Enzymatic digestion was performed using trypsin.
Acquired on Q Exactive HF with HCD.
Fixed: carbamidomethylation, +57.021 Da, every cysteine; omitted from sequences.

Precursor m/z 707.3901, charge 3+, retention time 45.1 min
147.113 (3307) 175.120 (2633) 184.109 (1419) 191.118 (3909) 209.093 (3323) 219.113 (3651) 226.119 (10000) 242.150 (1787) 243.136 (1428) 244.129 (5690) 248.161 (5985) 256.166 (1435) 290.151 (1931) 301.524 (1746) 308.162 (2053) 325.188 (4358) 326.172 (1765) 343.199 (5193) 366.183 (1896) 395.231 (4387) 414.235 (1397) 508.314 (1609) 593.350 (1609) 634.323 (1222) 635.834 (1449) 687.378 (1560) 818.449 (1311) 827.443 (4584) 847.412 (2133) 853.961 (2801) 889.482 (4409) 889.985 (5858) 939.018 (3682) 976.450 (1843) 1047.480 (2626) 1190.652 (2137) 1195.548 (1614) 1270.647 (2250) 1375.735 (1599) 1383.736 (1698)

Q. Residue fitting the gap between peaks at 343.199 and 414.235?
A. The gap equals 71.036 and corresponds to alanine (A), which has a residue mass of 71.037.

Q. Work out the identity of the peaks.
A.
147.11: y1
191.12: AF-CO internal
219.11: AF internal
226.12: b2-H2O
242.15: VAA internal
243.14: b5 2+
244.13: b2
248.16: y2
290.15: AAF internal
308.16: b6-NH3 2+
325.19: b3-H2O
326.17: b3-NH3
343.20: b3
395.23: y3
414.24: b4
508.31: y4
818.45: y14 2+
853.96: y15 2+
889.48: y16 2+
889.99: y16 2+ isotope
939.02: y17 2+
1190.65: y10
1375.74: y12

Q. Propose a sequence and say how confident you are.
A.
1. DKVAAFINAPSRNEVIFTK, 99%

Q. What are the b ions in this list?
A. b2, b3, b4 and b5.

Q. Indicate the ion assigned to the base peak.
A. The peak at m/z 226.119 is b2-H2O: the first 2 residues (DK), charge 1+ after loss of water.

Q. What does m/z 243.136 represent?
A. Ion b5 2+ is the peak at m/z 243.136: the first 5 residues (DKVAA), charge 2+.